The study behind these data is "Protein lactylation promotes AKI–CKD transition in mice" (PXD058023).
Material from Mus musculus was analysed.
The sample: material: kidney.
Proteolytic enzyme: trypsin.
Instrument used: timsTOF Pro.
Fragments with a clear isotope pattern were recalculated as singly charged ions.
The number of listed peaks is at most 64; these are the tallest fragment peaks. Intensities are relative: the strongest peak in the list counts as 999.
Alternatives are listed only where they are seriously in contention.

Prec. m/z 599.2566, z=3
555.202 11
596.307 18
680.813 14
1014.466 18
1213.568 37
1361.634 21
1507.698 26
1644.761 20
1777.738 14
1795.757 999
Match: C(+47.98)HFFSLAC(+57.02)WFHHR
Confidence: 40%
Observed mass: 1794.748 Da
Peak labels: y4 = 596.307 | y10^2 = 680.813 | y9 = 1213.568 | y11 = 1507.698 | y12 = 1644.761 | prec = 1795.757